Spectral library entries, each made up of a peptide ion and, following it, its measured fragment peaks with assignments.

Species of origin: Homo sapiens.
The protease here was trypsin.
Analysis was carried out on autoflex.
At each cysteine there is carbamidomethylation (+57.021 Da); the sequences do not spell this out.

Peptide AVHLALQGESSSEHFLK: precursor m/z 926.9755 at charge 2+
[97.771,19]
[102.311,19]
[107.428,19]
[132.847,19]
[133.081,19]
[141.230,19]
[142.320,19]
[146.725,19]
[152.277,19]
[169.002,19]
[208.973,19]
[259.158,206]
[260.201,332] y2
[303.167,168]
[308.169,972] b3
[309.141,23]
[357.209,185]
[408.609,38]
[413.185,332]
[421.254,349] b4
[422.268,256]
[424.284,136]
[458.425,82]
[460.305,285]
[464.298,374] a5
[492.289,999] b5
[502.646,76]
[503.280,122]
[535.327,109]
[560.357,139]
[569.258,71]
[577.384,273] a6
[579.307,199]
[599.302,44]
[605.365,336]
[605.385,642] b6
[606.360,181]
[606.380,185]
[657.805,21]
[659.348,170]
[673.369,199] y5
[682.332,168]
[701.842,181]
[707.353,145]
[712.844,202]
[727.332,456]
[733.415,233]
[733.428,183] b7
[733.448,166]
[734.441,233]
[739.511,84]
[747.340,141]
[751.352,130]
[760.403,506] y6
[773.907,147]
[777.387,143]
[790.368,128]
[797.873,254]
[797.886,235]
[804.352,157]
[841.928,586] y15(2+)
[842.440,296]
[853.913,168] b16(2+)
[854.429,384]
[862.338,235]
[892.478,231]
[909.450,271]
[911.902,115]
[917.972,181] precursor-H2O(2+)
[918.471,464] precursor-NH3(2+)
[920.057,23]
[929.061,109]
[929.562,304]
[931.207,84]
[934.440,120]
[934.467,313] y8
[955.727,21]
[974.370,187]
[1064.519,210]
[1094.557,71]
[1110.592,105]
[1121.526,244]
[1123.881,134]
[1124.548,174]
[1231.562,128] y11-NH3
[1240.664,21]
[1248.590,162] y11
[1249.571,179]
[1310.636,115]
[1344.660,164] y12-NH3
[1361.682,166] y12
[1362.654,101]
[1362.675,298]
[1364.693,80]
[1432.706,128] y13
[1433.692,78]
[1446.696,124] b14
[1545.837,55]
[1546.805,82]
[1666.871,250]
Probability correct: 0.99